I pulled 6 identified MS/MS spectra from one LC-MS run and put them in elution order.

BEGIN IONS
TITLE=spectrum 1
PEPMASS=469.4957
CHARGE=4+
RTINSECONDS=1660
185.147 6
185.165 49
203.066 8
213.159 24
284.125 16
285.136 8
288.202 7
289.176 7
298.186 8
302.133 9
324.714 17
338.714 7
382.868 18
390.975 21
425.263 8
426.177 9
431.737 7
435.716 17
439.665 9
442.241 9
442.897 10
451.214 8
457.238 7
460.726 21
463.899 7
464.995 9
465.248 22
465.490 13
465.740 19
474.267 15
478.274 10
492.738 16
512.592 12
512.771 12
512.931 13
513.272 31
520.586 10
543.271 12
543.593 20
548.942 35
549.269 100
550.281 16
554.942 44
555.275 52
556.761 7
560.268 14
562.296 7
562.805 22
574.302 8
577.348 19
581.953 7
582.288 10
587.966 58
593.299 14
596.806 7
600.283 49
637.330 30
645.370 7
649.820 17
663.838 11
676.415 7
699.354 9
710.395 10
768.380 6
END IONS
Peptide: LVQHVVSQNC[+57.0215]DGLHLR, high, 99%
PTMs: carbamidomethylation on C10; Theoretical neutral mass: 1873.9581 Da; Intensity explained: 42%
Assigned peaks: 587.966 = y15^3+, 555.275 = y14^3+ isotope, 600.283 = y10^2+, 185.165 = a2, 554.942 = y14^3+, 213.159 = b2, 465.248 = prec-NH3^4+, 577.348 = b5, 649.820 = y11^2+, 435.716 = y7^2+, 492.738 = y8^2+, 710.395 = y6, 478.274 = b4, 464.995 = prec-H2O^4+, 699.354 = y12^2+, 298.186 = y5^2+, 425.263 = y3, 556.761 = y9^2+, 676.415 = b6, 289.176 = b5^2+, 288.202 = y2, 338.714 = b6^2+

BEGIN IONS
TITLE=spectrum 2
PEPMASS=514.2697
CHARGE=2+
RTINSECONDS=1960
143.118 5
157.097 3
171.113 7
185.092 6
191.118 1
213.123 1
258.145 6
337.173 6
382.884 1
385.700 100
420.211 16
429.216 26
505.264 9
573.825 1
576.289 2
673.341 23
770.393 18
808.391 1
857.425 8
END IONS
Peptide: GLSPPGWTGR, fairly high, 90%
PTMs: none; Theoretical neutral mass: 1026.5247 Da; Intensity explained: 98%
Assigned peaks: 385.700 = y7^2+, 429.216 = y8^2+, 673.341 = y6, 770.393 = y7, 420.211 = y8-H2O^2+, 505.264 = prec-H2O^2+, 857.425 = y8, 171.113 = b2, 337.173 = y6^2+, 258.145 = b3, 185.092 = int SP, 143.118 = a2, 157.097 = int SP-CO, 576.289 = y5

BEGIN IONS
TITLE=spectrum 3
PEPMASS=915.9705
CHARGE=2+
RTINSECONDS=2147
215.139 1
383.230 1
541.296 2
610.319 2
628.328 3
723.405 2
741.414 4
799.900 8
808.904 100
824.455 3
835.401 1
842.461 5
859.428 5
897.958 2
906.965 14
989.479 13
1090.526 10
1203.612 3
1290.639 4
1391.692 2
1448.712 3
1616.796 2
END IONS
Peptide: ITPAGTSLTPDSDLESVK, fairly high, 90%
PTMs: none; Theoretical neutral mass: 1829.9258 Da; Intensity explained: 98%
Assigned peaks: 808.904 = y16^2+, 906.965 = prec-H2O^2+, 989.479 = y9, 1090.526 = y10, 799.900 = y16-H2O^2+, 842.461 = b9, 859.428 = y17^2+, 741.414 = b8, 1290.639 = y12, 1203.612 = y11, 628.328 = b7, 1448.712 = y14, 824.455 = b9-H2O, 1616.796 = y16, 723.405 = b8-H2O, 610.319 = b7-H2O, 541.296 = b6, 1391.692 = y13, 215.139 = b2, 383.230 = b4

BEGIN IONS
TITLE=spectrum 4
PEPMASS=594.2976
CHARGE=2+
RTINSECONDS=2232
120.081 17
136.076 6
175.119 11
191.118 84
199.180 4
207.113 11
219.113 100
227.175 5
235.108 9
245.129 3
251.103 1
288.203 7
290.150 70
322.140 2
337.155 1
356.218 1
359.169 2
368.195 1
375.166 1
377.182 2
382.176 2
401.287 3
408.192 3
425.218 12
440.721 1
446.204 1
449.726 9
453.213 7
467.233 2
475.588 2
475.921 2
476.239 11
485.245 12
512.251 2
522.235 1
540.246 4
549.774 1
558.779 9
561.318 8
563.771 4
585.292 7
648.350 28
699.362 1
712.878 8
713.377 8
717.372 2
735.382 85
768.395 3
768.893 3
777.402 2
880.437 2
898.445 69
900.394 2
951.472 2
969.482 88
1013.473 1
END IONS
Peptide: AFAYSSC[+57.0215]LIR, high, 99%
PTMs: carbamidomethylation on C7; Theoretical neutral mass: 1186.5805 Da; Intensity explained: 93%
Assigned peaks: 219.113 = b2, 969.482 = y8, 735.382 = y6, 191.118 = a2, 290.150 = b3, 898.445 = y7, 648.350 = y5, 120.081 = Imm-F, 485.245 = y8^2+, 425.218 = a4, 207.113 = int AY-CO, 175.119 = y1, 476.239 = y8-H2O^2+, 449.726 = y7^2+, 558.779 = y9^2+, 235.108 = int AY, 561.318 = y4, 585.292 = prec-H2O^2+, 453.213 = b4, 288.203 = y2, 136.076 = Imm-Y, 227.175 = int LI, 199.180 = int LI-CO, 540.246 = b5, 401.287 = y3, 382.176 = int FAY, 322.140 = int AYS, 951.472 = y8-H2O, 717.372 = y6-H2O, 512.251 = a5, 880.437 = y7-H2O, 900.394 = b8, 522.235 = b5-H2O, 368.195 = y6^2+, 549.774 = y9-H2O^2+, 251.103 = int YS, 440.721 = y7-H2O^2+, 1013.473 = b9

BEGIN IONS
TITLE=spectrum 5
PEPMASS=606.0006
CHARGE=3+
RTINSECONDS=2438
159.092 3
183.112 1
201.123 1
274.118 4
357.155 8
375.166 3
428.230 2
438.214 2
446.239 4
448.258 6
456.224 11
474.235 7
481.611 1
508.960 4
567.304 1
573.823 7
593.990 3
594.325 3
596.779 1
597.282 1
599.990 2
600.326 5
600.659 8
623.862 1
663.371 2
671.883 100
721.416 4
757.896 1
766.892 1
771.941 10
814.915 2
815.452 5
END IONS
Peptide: WSTVPVPPLEPARPNR, fairly high, 90%
PTMs: none; Theoretical neutral mass: 1814.9792 Da; Intensity explained: 86%
Assigned peaks: 671.883 = y12^2+, 456.224 = b4-H2O, 771.941 = y14^2+, 600.659 = prec-NH3^3+ isotope, 357.155 = b3-H2O, 573.823 = y10^2+, 474.235 = b4, 600.326 = prec-NH3^3+, 815.452 = y15^2+, 274.118 = b2, 721.416 = y13^2+, 446.239 = a4, 159.092 = Imm-W, 375.166 = b3, 599.990 = prec-H2O^3+, 663.371 = y12-NH3^2+, 183.112 = int TV-H2O, 201.123 = int TV

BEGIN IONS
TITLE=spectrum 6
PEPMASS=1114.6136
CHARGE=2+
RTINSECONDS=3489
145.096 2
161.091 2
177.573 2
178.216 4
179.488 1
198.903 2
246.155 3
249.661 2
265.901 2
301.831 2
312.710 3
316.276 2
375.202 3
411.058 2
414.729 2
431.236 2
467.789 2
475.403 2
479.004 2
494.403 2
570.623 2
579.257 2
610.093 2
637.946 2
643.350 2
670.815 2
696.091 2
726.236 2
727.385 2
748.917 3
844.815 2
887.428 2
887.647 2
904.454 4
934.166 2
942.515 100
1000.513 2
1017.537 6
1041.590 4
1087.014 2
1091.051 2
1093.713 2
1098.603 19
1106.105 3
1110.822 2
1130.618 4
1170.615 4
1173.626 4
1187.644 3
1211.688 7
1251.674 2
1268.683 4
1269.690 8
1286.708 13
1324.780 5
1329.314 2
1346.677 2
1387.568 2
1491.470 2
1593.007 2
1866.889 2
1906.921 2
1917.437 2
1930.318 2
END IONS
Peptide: LFNLSSNQLLGVPPGLFANAR, fairly high, 90%
PTMs: none; Theoretical neutral mass: 2227.2113 Da; Intensity explained: 66%
Assigned peaks: 942.515 = y9, 1098.603 = y11, 1286.708 = b12, 1269.690 = b12-NH3, 1211.688 = y12, 1017.537 = b9, 1324.780 = y13, 904.454 = b8, 1130.618 = b10, 1041.590 = y10, 1170.615 = b11-NH3, 1187.644 = b11, 1106.105 = prec-NH3^2+, 246.155 = y2, 375.202 = b3, 887.428 = b8-NH3, 431.236 = y4, 1000.513 = b9-NH3

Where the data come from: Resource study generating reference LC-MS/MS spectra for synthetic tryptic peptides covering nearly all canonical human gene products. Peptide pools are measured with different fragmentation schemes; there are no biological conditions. Sample details: run type: standard. Which fragmentation method? HCD. Origin: chemical peptide synthesis.